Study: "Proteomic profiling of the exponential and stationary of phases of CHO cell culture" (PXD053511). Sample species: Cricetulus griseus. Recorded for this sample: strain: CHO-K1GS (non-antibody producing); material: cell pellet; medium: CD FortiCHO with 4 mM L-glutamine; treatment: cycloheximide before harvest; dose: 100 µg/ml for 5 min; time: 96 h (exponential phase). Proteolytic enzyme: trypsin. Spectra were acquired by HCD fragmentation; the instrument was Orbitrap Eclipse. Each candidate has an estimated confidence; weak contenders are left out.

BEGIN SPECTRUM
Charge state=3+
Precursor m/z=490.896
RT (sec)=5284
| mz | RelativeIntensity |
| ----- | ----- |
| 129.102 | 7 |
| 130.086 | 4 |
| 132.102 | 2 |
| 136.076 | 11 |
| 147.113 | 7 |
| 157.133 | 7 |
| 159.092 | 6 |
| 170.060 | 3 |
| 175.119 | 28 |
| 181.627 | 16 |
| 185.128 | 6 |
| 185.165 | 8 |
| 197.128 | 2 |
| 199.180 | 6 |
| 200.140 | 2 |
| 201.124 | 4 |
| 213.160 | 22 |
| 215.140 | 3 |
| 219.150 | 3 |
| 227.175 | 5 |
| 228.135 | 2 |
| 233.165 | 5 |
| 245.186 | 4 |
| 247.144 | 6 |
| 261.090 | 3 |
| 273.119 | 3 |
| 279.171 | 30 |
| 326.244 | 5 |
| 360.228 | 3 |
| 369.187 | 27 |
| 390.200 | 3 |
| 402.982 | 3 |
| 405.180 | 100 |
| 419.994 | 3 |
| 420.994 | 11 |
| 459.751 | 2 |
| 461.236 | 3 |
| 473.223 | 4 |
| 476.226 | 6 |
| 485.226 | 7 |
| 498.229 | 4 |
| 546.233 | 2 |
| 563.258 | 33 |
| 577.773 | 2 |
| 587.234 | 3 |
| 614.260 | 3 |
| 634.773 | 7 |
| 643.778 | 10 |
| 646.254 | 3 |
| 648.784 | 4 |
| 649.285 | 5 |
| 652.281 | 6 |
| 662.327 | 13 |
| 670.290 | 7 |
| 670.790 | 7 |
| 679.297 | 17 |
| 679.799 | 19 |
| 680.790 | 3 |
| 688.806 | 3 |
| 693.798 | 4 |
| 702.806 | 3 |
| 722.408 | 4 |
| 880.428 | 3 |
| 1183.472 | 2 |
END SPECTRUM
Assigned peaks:
175.119  y1 +R
476.226  y3 +WD
563.258  y4 +S
662.327  y5 +V
587.234  y9(2+)
643.778  y10(2+) +L
679.297  y11(2+) +A
185.128  b2 +LA
273.119  y2-NH3
546.233  y4-NH3
634.773  y10-H2O(2+)
670.290  y11-H2O(2+)
670.790  y11-NH3(2+)
157.133  a2
159.092  immonium W
679.799  y11(2+)+i
Proposed peptide: LALFNPDVSWDR with a calcium ion in place of two protons (+37.947 Da) (unlocalised)
Probability: 90%